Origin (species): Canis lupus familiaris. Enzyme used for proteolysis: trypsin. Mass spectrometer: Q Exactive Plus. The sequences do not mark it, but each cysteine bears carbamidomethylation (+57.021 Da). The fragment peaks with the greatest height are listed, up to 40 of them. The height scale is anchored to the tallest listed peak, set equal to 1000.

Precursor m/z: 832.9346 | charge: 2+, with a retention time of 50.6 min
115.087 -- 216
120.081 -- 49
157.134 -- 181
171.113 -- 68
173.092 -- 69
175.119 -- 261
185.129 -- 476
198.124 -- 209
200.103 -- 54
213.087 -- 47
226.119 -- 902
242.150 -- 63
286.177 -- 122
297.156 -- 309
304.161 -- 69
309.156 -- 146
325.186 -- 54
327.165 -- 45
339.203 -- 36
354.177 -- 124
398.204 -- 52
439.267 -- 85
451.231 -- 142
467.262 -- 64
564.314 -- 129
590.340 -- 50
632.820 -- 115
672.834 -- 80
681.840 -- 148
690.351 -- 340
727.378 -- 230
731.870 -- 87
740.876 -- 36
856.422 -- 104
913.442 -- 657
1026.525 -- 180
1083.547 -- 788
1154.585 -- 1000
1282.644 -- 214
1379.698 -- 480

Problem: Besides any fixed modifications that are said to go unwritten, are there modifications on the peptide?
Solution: None.

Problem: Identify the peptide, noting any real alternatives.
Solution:
* LATPQAGLGEYLFER, very strong

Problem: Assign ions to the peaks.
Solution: {"120.081": "immonium F", "157.134": "a2", "171.113": "internal GL", "173.092": "internal AT", "175.119": "y1", "185.129": "b2", "198.124": "internal PQ-CO", "200.103": "internal QA", "226.119": "internal PQ", "242.150": "internal AGL", "286.177": "b3", "297.156": "internal PQA", "304.161": "y2", "309.156": "internal TPQ-H2O", "327.165": "internal TPQ", "354.177": "internal PQAG", "398.204": "internal ATPQ", "451.231": "y3", "467.262": "internal PQAGL", "564.314": "y4", "632.820": "y11-H2O^2+", "681.840": "y12-NH3^2+", "690.351": "y12^2+", "727.378": "y5", "731.870": "y13-H2O^2+", "740.876": "y13^2+", "856.422": "y6", "913.442": "y7", "1026.525": "y8", "1083.547": "y9", "1154.585": "y10", "1282.644": "y11", "1379.698": "y12"}

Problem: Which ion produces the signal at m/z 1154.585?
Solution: You are looking at y10 at m/z 1154.585, which corresponds to the last 10 residues (AGLGEYLFER), charge 1+.

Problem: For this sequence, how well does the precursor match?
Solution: m/z calculated: 832.9358. Resulting error: -1.4 ppm.